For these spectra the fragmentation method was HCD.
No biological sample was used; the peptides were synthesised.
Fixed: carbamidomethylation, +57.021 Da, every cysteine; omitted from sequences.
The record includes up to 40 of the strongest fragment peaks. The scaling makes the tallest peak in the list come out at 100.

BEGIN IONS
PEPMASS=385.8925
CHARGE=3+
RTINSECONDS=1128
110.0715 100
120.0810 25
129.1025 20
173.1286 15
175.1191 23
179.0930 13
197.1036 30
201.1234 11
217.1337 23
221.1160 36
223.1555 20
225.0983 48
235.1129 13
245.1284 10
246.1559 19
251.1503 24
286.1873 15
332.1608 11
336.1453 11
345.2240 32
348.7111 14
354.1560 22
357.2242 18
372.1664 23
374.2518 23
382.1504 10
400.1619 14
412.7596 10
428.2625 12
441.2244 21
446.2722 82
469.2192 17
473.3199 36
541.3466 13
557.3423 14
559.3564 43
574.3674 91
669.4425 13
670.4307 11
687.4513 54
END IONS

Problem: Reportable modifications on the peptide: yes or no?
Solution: Nope.

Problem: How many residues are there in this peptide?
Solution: Residue count: 10.

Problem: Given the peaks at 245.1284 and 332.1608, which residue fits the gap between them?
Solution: Gap 87.0324: serine (S), residue mass 87.0320.

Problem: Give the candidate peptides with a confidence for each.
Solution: PFSHLTVARK
Est. probability: 99%
Other possibilities: -

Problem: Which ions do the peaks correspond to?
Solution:
mz,ion
110.0715,immonium H
120.0810,immonium F
129.1025,y1-18
173.1286,TV-28 internal
197.1036,SH-28 internal
201.1234,TV internal
217.1337,a2
223.1555,HL-28 internal
225.0983,SH internal
235.1129,b4^2
245.1284,b2
251.1503,HL internal
286.1873,y2-17
332.1608,b3
354.1560,FSH-18 internal
357.2242,y3-17
372.1664,FSH internal
374.2518,y3
412.7596,y7^2
428.2625,TVAR internal
441.2244,a4
469.2192,b4
473.3199,y4
557.3423,y5-17
574.3674,y5
669.4425,y6-18
670.4307,y6-17
687.4513,y6

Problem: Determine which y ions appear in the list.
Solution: y3, y4, y5, y6 and y7.

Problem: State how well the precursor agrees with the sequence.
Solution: The theoretical m/z is 385.8926, which gives an error of -0.3 ppm.

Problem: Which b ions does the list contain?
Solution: b2, b3 and b4.